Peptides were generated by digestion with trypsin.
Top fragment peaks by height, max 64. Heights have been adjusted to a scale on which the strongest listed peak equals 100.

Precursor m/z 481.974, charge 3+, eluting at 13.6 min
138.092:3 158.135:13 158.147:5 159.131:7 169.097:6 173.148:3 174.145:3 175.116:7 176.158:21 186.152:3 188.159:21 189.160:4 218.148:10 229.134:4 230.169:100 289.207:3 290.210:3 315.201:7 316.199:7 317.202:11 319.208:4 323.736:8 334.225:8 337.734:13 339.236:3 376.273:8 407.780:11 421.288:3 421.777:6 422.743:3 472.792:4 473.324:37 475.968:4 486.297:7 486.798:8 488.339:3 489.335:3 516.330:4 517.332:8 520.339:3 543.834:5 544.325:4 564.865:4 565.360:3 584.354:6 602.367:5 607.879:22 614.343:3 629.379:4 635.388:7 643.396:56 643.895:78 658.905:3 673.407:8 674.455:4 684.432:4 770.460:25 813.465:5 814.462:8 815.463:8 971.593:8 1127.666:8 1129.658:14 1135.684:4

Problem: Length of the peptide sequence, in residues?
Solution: The peptide is 7 residues long.

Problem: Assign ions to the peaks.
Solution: 376.273 [y1 +K(tmt)]; 473.324 [y2 +P]; 602.367 [y3 +E]; 673.407 [y4 +A]; 770.460 [y5 +P]; 317.202 [b1 +(tmt)-S]; 674.455 [b2 +K(tmt)]; 337.734 [b2^2]; 421.777 [b4^2 +PA]; 971.593 [b5 +E]; 486.297 [b5^2]; 584.354 [y3-H2O]; 289.207 [a1]; 475.968 [precursor-H2O^3]; 230.169 [whole tag]

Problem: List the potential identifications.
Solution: (tmt)-SK(tmt)PAEPK(tmt) (confidence 0.99)

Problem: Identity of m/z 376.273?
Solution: The ion y1 accounts for m/z 376.273: the last residue (K), charge 1+.

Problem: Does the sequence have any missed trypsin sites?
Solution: It has none.

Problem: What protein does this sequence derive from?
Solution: Ribosomal_L18_c domain-containing protein (HaLaN_00015, A0A699YEM8, Haematococcus lacustris), residues 257 to 263.